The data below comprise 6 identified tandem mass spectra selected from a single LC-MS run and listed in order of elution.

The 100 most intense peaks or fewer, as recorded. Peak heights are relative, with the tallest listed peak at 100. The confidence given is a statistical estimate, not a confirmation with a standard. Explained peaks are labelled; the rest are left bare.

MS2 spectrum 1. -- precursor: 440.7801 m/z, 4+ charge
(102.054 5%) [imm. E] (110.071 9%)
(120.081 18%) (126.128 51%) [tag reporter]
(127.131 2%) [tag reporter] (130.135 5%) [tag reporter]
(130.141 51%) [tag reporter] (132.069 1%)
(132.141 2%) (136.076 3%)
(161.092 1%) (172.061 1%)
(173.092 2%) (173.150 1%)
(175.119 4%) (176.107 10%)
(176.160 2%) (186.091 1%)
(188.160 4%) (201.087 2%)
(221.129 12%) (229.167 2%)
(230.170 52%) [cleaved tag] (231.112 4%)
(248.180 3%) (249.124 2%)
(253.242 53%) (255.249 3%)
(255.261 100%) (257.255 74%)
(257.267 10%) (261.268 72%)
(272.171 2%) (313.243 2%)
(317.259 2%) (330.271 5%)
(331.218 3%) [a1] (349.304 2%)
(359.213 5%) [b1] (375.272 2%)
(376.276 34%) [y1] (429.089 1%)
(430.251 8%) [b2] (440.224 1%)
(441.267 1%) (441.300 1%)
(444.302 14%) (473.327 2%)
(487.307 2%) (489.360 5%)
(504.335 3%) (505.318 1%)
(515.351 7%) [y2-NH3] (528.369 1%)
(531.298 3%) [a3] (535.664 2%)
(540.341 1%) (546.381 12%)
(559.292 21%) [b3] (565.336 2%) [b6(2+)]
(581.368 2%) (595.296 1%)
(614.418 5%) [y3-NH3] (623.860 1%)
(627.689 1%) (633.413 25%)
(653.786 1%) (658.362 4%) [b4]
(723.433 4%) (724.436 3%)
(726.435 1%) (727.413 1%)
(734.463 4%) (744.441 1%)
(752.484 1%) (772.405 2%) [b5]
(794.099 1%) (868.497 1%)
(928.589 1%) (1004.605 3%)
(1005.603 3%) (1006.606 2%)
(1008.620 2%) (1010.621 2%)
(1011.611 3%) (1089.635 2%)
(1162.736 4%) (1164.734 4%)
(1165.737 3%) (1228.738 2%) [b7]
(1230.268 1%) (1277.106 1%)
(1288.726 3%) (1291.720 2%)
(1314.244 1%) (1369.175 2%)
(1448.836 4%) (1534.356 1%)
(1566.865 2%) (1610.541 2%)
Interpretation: [TMT6plex]-EAEVNK[TMT6plex]VRK[TMT6plex] (90%)
Precursor neutral mass: 1759.091 Da

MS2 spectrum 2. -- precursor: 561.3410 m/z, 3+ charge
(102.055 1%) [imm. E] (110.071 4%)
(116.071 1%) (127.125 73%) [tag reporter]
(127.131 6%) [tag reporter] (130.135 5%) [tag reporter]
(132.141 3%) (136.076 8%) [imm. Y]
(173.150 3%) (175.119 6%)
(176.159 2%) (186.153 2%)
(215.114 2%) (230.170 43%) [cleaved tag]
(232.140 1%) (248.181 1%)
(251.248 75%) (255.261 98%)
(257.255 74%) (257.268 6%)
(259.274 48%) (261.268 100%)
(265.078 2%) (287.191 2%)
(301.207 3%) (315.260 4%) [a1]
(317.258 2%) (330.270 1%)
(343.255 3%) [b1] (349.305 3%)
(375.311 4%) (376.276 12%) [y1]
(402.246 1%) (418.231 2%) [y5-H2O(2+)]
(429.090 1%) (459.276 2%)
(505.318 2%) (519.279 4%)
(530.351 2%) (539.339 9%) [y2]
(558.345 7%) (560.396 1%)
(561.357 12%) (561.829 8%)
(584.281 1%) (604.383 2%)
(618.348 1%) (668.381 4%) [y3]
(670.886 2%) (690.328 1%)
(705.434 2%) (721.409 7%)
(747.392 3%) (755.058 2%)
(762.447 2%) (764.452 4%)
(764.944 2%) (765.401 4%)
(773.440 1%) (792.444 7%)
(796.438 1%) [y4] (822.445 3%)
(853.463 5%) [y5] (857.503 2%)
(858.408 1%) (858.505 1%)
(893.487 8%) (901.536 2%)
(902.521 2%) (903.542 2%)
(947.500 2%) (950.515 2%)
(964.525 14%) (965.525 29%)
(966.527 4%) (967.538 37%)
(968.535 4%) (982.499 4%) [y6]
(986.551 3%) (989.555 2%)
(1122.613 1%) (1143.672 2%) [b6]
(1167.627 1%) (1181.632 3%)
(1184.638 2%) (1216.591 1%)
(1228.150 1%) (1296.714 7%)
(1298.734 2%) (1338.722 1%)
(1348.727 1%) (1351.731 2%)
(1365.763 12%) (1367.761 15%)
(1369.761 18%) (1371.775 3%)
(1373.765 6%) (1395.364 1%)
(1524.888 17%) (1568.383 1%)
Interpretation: [TMT6plex]-LK[TMT6plex]EGQEYK[TMT6plex] (90%)
Precursor neutral mass: 1681.001 Da
Probable second peptide in the scan: [TMT6plex]-AASVYAVGR/2 at m/z 561.83, with y1 175.119, y2 232.140, y4 402.246, b3 459.276, b4 558.345, b5 721.409, b6 792.444, y8 822.445

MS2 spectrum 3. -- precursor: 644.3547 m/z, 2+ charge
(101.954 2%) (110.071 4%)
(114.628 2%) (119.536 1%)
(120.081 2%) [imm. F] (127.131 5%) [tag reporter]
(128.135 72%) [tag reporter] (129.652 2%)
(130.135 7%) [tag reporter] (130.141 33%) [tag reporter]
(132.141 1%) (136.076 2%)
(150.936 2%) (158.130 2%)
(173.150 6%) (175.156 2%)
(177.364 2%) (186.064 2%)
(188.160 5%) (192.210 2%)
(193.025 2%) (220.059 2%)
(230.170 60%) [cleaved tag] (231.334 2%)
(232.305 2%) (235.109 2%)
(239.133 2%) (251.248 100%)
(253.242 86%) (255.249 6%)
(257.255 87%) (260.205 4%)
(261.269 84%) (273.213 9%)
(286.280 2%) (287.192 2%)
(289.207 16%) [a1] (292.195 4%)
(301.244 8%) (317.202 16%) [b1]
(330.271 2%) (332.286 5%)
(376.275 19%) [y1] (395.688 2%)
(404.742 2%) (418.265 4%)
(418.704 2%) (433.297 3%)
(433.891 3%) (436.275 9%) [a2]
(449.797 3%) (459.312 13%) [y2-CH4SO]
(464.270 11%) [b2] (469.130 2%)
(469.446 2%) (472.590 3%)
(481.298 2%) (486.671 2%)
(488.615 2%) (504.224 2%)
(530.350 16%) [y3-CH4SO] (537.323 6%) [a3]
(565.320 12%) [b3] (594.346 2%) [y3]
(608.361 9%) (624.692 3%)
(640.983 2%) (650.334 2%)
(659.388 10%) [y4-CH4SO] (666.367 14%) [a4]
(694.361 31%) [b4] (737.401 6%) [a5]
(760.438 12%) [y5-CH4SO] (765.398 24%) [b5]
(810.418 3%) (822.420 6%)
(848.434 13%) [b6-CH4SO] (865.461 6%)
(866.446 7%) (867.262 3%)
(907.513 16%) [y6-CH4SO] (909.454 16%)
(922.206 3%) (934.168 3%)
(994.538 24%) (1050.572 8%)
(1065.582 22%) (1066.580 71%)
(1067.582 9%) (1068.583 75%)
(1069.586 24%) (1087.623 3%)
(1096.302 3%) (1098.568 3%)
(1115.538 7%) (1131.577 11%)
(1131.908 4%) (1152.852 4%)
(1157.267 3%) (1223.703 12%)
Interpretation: [TMT6plex]-SFTEAM[Oxidation]K[TMT6plex] (90%)
Precursor neutral mass: 1286.695 Da

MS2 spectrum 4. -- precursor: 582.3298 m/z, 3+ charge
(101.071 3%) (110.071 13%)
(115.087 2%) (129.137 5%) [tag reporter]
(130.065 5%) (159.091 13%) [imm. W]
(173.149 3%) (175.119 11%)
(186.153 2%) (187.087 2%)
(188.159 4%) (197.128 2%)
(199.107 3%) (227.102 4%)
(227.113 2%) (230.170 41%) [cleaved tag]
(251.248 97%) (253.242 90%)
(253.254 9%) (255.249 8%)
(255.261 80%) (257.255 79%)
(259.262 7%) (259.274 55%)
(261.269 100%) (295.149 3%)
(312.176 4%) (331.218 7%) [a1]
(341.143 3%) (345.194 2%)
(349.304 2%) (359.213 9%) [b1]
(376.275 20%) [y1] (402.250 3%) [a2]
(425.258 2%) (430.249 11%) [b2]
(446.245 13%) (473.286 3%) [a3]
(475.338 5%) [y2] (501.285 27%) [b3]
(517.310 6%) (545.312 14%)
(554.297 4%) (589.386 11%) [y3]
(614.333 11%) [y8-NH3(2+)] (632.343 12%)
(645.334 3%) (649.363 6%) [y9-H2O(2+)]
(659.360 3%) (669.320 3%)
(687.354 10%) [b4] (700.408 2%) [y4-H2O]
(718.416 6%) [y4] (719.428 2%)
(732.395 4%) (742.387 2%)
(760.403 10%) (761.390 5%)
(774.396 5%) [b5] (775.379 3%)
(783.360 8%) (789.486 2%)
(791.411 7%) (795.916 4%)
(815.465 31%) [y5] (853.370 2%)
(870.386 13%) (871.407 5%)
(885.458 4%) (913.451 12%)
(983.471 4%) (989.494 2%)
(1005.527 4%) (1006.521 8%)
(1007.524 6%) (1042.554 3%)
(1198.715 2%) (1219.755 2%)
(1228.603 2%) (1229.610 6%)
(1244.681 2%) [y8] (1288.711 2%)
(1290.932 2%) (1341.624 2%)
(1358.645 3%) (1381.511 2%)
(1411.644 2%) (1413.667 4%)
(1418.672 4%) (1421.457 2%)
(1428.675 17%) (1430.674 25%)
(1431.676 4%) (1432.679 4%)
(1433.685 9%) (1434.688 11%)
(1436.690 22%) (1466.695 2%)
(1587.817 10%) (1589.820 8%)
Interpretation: [TMT6plex]-EAAWSRPENVK[TMT6plex] (90%)
Precursor neutral mass: 1743.968 Da
Probable second peptide in the scan: [TMT6plex]-DTVSQLSNDEIHR/3 at m/z 581.63, with y1 175.119, y2 312.176, y3 425.258, b2 446.245, b3 545.312, b4 632.343, b5 760.403

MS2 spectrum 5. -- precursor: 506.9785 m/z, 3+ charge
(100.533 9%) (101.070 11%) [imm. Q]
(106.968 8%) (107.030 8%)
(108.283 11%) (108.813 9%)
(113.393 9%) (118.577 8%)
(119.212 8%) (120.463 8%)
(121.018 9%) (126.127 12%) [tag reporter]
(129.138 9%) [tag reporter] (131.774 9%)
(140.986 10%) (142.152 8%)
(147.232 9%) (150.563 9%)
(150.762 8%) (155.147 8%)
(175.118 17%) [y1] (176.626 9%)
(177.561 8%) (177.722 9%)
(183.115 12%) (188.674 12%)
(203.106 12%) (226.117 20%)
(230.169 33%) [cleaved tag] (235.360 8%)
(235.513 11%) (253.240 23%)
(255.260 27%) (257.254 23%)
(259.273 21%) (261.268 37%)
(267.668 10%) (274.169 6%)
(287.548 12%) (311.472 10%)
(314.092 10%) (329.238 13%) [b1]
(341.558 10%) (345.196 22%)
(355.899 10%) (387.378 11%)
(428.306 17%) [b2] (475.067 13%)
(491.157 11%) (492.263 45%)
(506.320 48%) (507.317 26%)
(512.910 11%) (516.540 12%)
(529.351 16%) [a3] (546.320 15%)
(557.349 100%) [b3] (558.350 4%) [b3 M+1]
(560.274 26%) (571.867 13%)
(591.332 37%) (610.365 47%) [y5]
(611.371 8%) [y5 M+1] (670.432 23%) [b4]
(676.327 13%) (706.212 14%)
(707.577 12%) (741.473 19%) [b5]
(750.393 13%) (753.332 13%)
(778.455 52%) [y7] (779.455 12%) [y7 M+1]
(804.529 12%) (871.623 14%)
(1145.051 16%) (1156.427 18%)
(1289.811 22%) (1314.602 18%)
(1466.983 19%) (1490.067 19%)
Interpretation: [TMT6plex]-VVEIAPAPQLPR (99%)
Precursor neutral mass: 1517.914 Da

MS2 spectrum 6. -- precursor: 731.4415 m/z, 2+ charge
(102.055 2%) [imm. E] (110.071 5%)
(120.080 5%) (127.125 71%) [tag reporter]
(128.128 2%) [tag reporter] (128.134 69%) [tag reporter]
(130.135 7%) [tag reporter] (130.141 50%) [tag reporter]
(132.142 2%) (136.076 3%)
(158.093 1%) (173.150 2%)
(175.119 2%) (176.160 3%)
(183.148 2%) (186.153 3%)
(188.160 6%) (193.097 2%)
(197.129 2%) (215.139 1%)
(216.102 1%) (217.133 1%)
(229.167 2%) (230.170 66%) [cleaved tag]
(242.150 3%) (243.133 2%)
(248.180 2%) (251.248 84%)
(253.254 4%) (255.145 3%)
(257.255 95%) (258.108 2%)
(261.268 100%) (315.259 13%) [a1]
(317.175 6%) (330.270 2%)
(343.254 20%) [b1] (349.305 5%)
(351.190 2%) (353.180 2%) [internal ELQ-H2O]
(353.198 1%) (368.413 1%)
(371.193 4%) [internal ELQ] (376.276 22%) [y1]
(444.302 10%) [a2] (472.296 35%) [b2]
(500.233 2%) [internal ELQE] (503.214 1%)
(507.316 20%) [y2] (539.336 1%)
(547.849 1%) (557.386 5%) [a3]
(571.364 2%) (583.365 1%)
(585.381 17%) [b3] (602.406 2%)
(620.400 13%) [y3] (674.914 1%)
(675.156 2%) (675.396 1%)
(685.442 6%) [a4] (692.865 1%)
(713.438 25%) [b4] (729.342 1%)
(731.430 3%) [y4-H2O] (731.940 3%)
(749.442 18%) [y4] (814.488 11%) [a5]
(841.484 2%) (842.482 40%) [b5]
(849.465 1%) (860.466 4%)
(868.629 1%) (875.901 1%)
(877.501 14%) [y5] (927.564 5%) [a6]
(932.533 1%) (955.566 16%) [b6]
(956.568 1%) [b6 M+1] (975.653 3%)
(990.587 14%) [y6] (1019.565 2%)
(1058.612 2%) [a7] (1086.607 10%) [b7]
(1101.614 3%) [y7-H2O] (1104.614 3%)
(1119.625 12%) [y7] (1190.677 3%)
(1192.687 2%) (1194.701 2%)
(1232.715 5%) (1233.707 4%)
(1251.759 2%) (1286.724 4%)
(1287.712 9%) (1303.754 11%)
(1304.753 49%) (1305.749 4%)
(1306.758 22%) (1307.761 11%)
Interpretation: [TMT6plex]-LELQEIMK[TMT6plex] (99%)
Precursor neutral mass: 1460.868 Da

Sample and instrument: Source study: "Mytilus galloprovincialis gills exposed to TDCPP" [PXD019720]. Sample source (organism): Mytilus galloprovincialis. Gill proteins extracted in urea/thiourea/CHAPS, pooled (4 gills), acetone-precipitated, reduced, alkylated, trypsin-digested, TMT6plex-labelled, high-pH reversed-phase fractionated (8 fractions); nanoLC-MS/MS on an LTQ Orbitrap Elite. Sample details: run type: fraction series; material: gills; mixed conditions: control, solvent control (acetone) and TDCPP 10 µg/L at 7 and 28 days; extract: high pH reversed-phase peptide fraction; fraction: fraction 5. Proteolysis was carried out with trypsin. Mass spectrometer: LTQ Orbitrap Elite.